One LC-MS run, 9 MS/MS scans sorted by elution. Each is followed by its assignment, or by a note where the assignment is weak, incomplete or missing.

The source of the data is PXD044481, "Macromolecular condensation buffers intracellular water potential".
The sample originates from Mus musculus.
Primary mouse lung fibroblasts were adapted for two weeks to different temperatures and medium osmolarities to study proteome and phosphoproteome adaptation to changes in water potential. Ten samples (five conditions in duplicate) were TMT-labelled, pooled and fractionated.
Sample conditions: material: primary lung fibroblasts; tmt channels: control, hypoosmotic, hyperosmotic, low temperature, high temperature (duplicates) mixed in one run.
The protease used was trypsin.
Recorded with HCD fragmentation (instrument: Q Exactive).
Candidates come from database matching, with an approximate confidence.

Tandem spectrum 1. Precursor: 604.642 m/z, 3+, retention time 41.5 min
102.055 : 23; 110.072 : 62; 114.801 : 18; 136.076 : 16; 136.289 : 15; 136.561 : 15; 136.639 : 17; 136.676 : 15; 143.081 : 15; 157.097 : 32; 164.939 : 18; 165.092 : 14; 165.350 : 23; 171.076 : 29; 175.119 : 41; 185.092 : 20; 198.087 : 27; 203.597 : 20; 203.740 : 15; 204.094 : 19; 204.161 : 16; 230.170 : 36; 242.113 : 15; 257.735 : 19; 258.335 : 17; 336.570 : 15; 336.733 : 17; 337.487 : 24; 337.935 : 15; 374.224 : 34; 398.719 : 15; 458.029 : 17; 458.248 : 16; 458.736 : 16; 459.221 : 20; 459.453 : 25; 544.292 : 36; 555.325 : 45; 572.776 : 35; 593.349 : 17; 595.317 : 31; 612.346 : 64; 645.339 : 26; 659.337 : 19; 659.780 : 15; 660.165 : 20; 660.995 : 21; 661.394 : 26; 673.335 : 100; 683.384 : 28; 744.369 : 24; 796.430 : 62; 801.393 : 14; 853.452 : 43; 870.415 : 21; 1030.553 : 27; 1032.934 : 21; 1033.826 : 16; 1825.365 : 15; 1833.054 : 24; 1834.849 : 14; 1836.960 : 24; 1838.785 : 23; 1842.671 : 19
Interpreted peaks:
175.119 → y1 +R
555.325 → y5
612.346 → y6 +G
683.384 → y7 +A
796.430 → y8 +P(ox)
398.719 → y8++
853.452 → y9 +G
374.224 → b2 +(tmt)-GS
544.292 → b4 +P(ox)G
673.335 → b5 +E
744.369 → b6 +A
801.393 → b7 +G
595.317 → y6-NH3
870.415 → b8-H2O
645.339 → a5
242.113 → internal AGP(ox)
102.055 → imm(E)
230.170 → tag ion
Possible peptides:
1. (tmt)-GSP(ox)GEAGSAGP(ox)AGPP(ox)GLR (favoured)
Measured neutral mass: 1810.904 Da

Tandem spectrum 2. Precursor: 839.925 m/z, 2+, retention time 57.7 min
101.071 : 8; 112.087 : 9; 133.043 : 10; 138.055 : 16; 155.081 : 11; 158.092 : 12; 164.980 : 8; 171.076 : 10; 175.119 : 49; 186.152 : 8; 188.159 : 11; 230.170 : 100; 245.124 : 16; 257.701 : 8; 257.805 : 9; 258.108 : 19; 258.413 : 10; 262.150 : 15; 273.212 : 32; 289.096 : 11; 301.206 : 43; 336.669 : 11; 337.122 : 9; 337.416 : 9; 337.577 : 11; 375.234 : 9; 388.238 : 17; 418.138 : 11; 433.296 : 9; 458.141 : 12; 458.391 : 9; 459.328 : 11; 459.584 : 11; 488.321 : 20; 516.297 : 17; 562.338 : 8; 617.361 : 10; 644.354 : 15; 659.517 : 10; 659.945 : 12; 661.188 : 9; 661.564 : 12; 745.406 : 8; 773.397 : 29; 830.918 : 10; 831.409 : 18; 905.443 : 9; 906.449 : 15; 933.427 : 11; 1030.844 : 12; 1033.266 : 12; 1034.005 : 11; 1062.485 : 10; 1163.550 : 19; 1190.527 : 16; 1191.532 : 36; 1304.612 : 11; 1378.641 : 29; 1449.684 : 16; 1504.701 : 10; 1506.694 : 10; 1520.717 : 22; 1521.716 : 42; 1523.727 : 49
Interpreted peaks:
175.119 → y1 +R
262.150 → y2 +S
375.234 → y3 +L
488.321 → y4 +I
617.361 → y5 +E
905.443 → y7 +C(cam)Q
301.206 → b1 +(tmt)-A
388.238 → b2 +S
516.297 → b3 +Q
644.354 → b4 +Q
773.397 → b5 +E
933.427 → b6 +C(cam)
1190.527 → b8 +QE
158.092 → y1-NH3
245.124 → y2-NH3
273.212 → a1
745.406 → a5
418.138 → internal QEC(cam)
101.071 → imm(Q)
112.087 → imm(R-NH3)
133.043 → imm(C(cam))
230.170 → tag ion
906.449 → y7 13C
1191.532 → b8 13C
Possible peptides:
1. (tmt)-ASQQEC(cam)QEILSR isolated at M+1 (secure)
Elemental formula: C65[13C]4H117N20[15N]O25S
Calculated mass: 1676.8355 Da
Bonds covered: 11 of 11
Protein's organism: Mus musculus
Measured neutral mass: 1677.835 Da (M+1 peak)

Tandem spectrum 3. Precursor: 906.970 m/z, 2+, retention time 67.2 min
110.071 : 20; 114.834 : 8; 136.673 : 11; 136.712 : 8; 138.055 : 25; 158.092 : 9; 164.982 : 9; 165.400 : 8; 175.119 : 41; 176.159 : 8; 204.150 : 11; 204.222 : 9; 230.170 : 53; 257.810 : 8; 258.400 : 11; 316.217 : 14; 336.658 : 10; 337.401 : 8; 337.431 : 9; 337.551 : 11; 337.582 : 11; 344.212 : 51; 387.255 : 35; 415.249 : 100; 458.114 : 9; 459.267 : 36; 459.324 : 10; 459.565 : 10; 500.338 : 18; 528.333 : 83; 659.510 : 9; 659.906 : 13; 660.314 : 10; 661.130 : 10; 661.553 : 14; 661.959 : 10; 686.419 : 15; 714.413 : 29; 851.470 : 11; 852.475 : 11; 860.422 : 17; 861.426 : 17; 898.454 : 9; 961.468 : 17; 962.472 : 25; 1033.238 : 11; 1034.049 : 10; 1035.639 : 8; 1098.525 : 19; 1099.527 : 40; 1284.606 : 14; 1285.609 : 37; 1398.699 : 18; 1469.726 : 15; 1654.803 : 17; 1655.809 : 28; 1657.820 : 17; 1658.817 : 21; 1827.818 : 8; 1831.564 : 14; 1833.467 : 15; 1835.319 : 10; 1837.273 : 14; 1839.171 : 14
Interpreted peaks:
175.119 → y1 +R
459.267 → y4 +GQV
860.422 → y8
961.468 → y9 +T
1098.525 → y10 +H
1284.606 → y11 +W
344.212 → b1 +(tmt)-N
415.249 → b2 +A
528.333 → b3 +L
714.413 → b4 +W
851.470 → b5 +H
158.092 → y1-NH3
316.217 → a1
387.255 → a2
500.338 → a3
686.419 → a4
110.071 → imm(H)
230.170 → tag ion
852.475 → b5 13C
861.426 → y8 13C
962.472 → y9 13C
1099.527 → y10 13C
1285.609 → y11 13C
Possible peptides:
1. (tmt)-NALWHTGNTEGQVR isolated at M+1 (secure)
Elemental formula: C75[13C]4H123N24[15N]O24
Calculated mass: 1810.9277 Da
Bonds covered: 8 of 13
Protein's organism: Mus musculus
Measured neutral mass: 1811.925 Da (M+1 peak)

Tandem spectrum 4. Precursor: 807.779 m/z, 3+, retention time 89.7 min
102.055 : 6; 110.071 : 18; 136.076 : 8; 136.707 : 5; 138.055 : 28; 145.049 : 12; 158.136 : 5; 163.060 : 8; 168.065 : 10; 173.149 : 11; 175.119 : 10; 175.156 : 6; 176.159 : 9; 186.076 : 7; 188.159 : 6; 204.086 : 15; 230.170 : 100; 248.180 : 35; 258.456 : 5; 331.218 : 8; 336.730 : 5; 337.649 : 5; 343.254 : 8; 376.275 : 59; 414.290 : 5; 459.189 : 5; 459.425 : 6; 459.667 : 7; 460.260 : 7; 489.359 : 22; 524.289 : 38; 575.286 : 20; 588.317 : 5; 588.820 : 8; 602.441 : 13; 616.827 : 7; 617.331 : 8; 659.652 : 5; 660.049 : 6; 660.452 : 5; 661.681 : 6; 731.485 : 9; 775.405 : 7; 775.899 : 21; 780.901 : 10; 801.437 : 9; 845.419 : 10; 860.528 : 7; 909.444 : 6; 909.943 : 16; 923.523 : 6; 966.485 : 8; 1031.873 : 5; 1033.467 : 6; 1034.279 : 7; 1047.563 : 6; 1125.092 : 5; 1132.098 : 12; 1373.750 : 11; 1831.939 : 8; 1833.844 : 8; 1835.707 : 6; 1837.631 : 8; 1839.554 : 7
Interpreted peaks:
376.275 → y1 +K(tmt)
489.359 → y2 +L
602.441 → y3 +L
731.485 → y4 +E
860.528 → y5 +E
331.218 → b1 +(tmt)-T
460.260 → b2 +E
575.286 → b3 +D
1047.563 → b5 +K(tmt)D
524.289 → b5++
588.317 → b7++ +AG
616.827 → b8++ +G
909.444 → b13++
801.437 → parent-NH3+++
102.055 → imm(E)
230.170 → tag ion
588.820 → b7++ 13C
617.331 → b8++ 13C
909.943 → b13++ 13C
Possible peptides:
1. (tmt)-TEDK(tmt)DAGGPTEEELLK(tmt) isolated at M+2 (secure)
Elemental formula: C96[13C]12H178N21[15N]3O37
Calculated mass: 2418.3098 Da
Bonds covered: 11 of 15
Protein's organism: Mus musculus
Measured neutral mass: 2420.315 Da (M+2 peak)

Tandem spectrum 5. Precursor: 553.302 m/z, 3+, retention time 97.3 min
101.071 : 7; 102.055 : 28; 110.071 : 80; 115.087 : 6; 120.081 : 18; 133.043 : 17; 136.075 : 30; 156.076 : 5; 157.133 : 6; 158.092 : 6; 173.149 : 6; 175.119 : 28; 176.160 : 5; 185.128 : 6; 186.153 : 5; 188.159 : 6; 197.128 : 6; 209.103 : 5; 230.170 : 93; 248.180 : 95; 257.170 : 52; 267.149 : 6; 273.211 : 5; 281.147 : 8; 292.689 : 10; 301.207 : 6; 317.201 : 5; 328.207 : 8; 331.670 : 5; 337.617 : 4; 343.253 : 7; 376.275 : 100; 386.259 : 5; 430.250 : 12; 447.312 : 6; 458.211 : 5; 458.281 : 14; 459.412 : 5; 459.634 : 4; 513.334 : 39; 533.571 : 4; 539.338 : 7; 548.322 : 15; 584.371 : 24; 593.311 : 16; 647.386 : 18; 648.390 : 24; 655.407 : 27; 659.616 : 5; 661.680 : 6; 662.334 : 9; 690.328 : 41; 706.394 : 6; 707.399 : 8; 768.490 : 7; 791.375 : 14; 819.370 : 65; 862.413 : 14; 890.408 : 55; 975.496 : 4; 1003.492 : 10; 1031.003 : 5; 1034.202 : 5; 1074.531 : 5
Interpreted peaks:
376.275 → y1 +K(tmt)
513.334 → y2 +H
257.170 → y2++
584.371 → y3 +A
292.689 → y3++
655.407 → y4 +A
328.207 → y4++
768.490 → y5 +L
317.201 → b1 +(tmt)-S
690.328 → b4 +N(-nh3)FE
819.370 → b5 +E
890.408 → b6 +A
1003.492 → b7 +L
1074.531 → b8 +A
662.334 → a4
791.375 → a5
862.413 → a6
975.496 → a7
157.133 → internal AL-CO
185.128 → internal AL
209.103 → internal AH
102.055 → imm(E)
110.071 → imm(H)
120.081 → imm(F)
230.170 → tag ion
Possible peptides:
1. (tmt)-SN(-nh3)FEEALAAHK(tmt) (favoured)
Measured neutral mass: 1656.884 Da

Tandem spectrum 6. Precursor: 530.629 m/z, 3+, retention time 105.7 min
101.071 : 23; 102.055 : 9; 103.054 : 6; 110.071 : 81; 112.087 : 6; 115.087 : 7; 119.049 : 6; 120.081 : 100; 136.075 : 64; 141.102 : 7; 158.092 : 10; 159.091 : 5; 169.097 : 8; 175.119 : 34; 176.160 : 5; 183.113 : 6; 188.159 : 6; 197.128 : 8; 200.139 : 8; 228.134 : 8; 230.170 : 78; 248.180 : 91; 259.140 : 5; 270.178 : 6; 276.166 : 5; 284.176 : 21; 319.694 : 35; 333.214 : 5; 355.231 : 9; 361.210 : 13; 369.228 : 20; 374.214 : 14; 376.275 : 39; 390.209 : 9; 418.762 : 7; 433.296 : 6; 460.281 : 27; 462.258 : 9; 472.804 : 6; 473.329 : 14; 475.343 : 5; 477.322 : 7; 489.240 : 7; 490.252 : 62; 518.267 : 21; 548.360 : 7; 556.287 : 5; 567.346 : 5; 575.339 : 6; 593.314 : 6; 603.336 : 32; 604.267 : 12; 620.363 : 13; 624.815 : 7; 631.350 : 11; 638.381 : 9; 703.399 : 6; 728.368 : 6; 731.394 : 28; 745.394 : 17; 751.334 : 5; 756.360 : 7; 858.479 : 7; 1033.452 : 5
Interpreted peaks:
175.119 → y1 +R
276.166 → y2 +T
390.209 → y3 +N
518.267 → y4 +Q
631.350 → y5 +I
745.394 → y6 +N
858.479 → y7 +I
361.210 → b1 +(tmt)-M
490.252 → b2 +E
603.336 → b3 +L
731.394 → b4 +Q
158.092 → y1-NH3
259.140 → y2-NH3
728.368 → y6-NH3
333.214 → a1
462.258 → a2
575.339 → a3
703.399 → a4
355.231 → internal LQI
101.071 → imm(Q)
102.055 → imm(E)
112.087 → imm(R-NH3)
230.170 → tag ion
Possible peptides:
1. (tmt)-MELQINIQNTR isolated at M+1 (secure)
Elemental formula: C64[13C]4H118N19[15N]O21S
Calculated mass: 1587.8606 Da
Bonds covered: 10 of 10
Protein's organism: Mus musculus
Measured neutral mass: 1588.865 Da (M+1 peak)

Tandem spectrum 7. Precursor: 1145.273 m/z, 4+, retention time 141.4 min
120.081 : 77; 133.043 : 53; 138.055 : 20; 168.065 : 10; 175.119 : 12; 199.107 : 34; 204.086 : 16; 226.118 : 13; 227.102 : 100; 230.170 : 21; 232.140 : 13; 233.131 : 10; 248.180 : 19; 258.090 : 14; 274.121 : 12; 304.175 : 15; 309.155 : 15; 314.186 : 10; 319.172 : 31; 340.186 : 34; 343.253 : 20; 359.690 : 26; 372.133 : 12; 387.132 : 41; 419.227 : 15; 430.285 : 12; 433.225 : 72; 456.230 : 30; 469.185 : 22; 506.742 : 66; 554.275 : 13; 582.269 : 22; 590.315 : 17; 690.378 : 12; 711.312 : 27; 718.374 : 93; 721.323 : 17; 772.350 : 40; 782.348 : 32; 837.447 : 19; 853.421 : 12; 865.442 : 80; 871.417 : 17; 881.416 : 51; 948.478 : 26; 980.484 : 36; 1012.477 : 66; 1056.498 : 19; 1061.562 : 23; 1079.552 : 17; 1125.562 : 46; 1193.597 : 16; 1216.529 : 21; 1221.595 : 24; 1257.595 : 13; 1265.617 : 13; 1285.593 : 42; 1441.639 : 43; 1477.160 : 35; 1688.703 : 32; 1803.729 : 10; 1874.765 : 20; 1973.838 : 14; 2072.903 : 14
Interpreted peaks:
175.119 → y1 +R
232.140 → y2 +G
319.172 → y3 +S
456.230 → y4 +H
772.350 → y7 +GC(cam)V
871.417 → y8 +V
1056.498 → y10 +GQ
1216.529 → y11 +C(cam)
1441.639 → y13 +PQ
721.323 → y13++
1688.703 → y15 +SC(cam)
1803.729 → y16 +D
1874.765 → y17 +A
1973.838 → y18 +V
2072.903 → y19 +V
1477.160 → y27++
343.253 → b1 +(tmt)-I
430.285 → b2 +S
590.315 → b3 +C(cam)
718.374 → b4 +Q
865.442 → b5 +F
1012.477 → b6 +M(ox)
1125.562 → b7 +L
1285.593 → b8 +C(cam)
948.478 → b6-CH4SO
1061.562 → b7-CH4SO
1221.595 → b8-CH4SO
690.378 → a4
837.447 → a5
1257.595 → a8
199.107 → internal PE-CO
226.118 → internal PQ
227.102 → internal PE
258.090 → internal C(cam)P
274.121 → internal LC(cam)
309.155 → internal PPN
340.186 → internal PEL
372.133 → internal PNC(cam)
387.132 → internal C(cam)PE
469.185 → internal PPNC(cam)
582.269 → internal PPNC(cam)I
711.312 → internal PPNC(cam)IE
120.081 → imm(F)
133.043 → imm(C(cam))
230.170 → tag ion
Possible peptides:
1. (tmt)-ISC(cam)QFM(ox)LC(cam)PELPPNC(cam)IEAVVVADSC(cam)PQC(cam)GQVGC(cam)VHSGR isolated at M+1 (probable)
2. (tmt)-ISC(cam)QFM(ox)LC(cam)PELPPN(deam)C(cam)IEAVVVADSC(cam)PQC(cam)GQVGC(cam)VHSGR (outside chance)
Elemental formula: C187[13C]4H307N54[15N]O61S7
Calculated mass: 4576.0761 Da
Bonds covered: 23 of 37
Protein's organism: Mus musculus
Measured neutral mass: 4577.063 Da (M+1 peak)

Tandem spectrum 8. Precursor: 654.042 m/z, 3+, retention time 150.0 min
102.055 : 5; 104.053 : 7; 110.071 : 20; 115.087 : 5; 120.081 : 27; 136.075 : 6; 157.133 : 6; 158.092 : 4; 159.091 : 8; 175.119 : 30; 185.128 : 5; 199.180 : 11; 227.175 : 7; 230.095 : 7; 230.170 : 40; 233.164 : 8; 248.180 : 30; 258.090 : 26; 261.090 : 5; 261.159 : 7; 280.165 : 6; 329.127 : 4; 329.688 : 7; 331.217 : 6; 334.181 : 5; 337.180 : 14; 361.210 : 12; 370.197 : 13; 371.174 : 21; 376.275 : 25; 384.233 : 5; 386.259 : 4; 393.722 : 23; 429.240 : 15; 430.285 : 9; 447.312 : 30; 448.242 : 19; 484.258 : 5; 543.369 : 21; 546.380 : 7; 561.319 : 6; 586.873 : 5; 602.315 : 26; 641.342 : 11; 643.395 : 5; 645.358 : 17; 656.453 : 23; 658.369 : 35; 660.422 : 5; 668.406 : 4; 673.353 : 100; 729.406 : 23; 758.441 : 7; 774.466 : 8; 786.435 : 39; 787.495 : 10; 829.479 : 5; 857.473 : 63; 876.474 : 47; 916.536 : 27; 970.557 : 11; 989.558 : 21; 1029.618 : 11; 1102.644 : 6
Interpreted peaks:
175.119 → y1 +R
561.319 → y4 +C(cam)LL
658.369 → y5 +P
329.688 → y5++
729.406 → y6 +A
876.474 → y7 +F
989.558 → y8 +I
1102.644 → y9 +I
361.210 → b1 +(tmt)-M
448.242 → b2 +S
602.315 → b4 +PG
673.353 → b5 +A
786.435 → b6 +L
857.473 → b7 +A
970.557 → b8 +I
158.092 → y1-NH3
641.342 → y5-NH3
645.358 → a5
758.441 → a6
829.479 → a7
157.133 → internal AL-CO
185.128 → internal AL
199.180 → internal II-CO
227.175 → internal II
230.095 → internal PC(cam)-CO
233.164 → internal IF-CO
258.090 → internal PC(cam)
261.159 → internal IF
329.127 → internal APC(cam)
371.174 → internal PC(cam)L
484.258 → internal PC(cam)LL
104.053 → imm(M)
120.081 → imm(F)
230.170 → tag ion
Possible peptides:
1. (tmt)-MSPGALAIIFAPC(cam)LLR isolated at M+1 (secure)
Elemental formula: C87[13C]4H152N21[15N]O21S2
Calculated mass: 1958.1048 Da
Bonds covered: 12 of 15
Protein's organism: Mus musculus
Measured neutral mass: 1959.104 Da (M+1 peak)

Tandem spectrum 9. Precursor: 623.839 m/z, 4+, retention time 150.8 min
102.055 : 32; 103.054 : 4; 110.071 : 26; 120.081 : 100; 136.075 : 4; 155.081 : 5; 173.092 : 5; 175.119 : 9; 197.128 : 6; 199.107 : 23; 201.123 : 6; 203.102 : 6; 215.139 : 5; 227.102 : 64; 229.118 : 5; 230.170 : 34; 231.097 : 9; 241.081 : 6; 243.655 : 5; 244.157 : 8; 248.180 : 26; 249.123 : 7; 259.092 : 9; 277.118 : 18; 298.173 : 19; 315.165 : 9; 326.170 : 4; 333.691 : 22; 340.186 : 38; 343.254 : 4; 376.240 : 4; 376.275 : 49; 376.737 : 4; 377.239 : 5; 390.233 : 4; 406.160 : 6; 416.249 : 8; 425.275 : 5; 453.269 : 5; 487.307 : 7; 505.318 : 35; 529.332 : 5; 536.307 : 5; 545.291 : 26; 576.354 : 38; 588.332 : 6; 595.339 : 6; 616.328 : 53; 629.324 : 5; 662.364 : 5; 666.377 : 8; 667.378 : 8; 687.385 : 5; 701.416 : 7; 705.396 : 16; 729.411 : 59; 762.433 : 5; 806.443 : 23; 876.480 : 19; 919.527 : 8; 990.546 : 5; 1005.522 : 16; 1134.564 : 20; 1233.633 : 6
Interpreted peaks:
376.275 → y1 +K(tmt)
505.318 → y2 +E
576.354 → y3 +A
705.396 → y4 +E
806.443 → y5 +T
919.527 → y6 +L
416.249 → b1 +(tmt)-W
545.291 → b2 +E
616.328 → b3 +A
729.411 → b4 +L
876.480 → b5 +F
1005.522 → b6 +E
1134.564 → b7 +E
1233.633 → b8 +V
487.307 → y2-H2O
244.157 → y2-H2O++
687.385 → y4-H2O
588.332 → a3
701.416 → a4
197.128 → internal VP
199.107 → internal PE-CO
201.123 → internal EV-CO
203.102 → internal TE-CO
215.139 → internal LT
227.102 → internal PE
229.118 → internal EV
231.097 → internal TE
241.081 → internal EE-H2O
249.123 → internal FE-CO
259.092 → internal EE
277.118 → internal FE
326.170 → internal EVP
340.186 → internal PEL
406.160 → internal FEE
453.269 → internal PELL
102.055 → imm(E)
120.081 → imm(F)
230.170 → tag ion
Possible peptides:
1. (tmt)-WEALFEEVPELLTEAEK(tmt) isolated at M+1 (secure)
Elemental formula: C110[13C]8H181N21[15N]2O35
Calculated mass: 2490.3300 Da
Bonds covered: 14 of 16
Protein's organism: Mus musculus
Measured neutral mass: 2491.327 Da (M+1 peak)